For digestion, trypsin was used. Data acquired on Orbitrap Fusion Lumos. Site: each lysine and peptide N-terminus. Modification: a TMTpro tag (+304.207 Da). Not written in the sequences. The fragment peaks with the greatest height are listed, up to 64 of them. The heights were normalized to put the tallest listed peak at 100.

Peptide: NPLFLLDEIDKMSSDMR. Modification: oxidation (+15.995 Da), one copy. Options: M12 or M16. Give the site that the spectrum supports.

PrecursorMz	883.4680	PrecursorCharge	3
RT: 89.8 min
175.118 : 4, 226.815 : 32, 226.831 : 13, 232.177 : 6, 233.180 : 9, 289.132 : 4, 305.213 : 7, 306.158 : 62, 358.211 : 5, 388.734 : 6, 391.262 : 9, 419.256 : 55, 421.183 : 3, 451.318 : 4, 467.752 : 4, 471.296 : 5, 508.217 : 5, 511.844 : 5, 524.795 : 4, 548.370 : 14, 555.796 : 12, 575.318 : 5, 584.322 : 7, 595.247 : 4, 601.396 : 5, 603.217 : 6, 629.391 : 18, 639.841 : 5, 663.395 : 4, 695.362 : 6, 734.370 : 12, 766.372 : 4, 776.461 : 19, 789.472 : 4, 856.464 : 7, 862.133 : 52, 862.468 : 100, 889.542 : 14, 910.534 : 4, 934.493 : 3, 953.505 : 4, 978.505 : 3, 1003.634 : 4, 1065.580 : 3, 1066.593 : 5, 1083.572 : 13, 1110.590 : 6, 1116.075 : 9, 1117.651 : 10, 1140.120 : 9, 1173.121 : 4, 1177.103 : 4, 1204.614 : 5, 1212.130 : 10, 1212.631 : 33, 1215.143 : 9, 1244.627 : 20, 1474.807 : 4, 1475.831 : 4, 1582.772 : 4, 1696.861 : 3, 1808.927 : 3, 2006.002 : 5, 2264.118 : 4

The ion evidence from y2 at 306.158, y4 at 508.217 and y5 at 595.247 matches a modified M12 and not a modification on M16. The site is M12, that is, NPLFLLDEIDKM[+15.9949]SSDMR.

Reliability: firm
Explained peaks:
parent-CH4SO^3 isotope	862.468
y2	306.158
b1	419.256
parent-CH4SO^3	862.133
b4	776.461
b3	629.391
b5	889.542
y10-CH4SO^2	734.370
b7	1117.651
a1	391.262
whole tag	305.213
y7-CH4SO	1110.590
a3	601.396
internal PLF	358.211
internal PLFL	471.296
y4	508.217
y10^2	766.372
y1	175.118
y5	595.247
b10	1474.807
y2-NH3	289.132
y11-CH4SO	1582.772
y13-CH4SO	1808.927
y3	421.183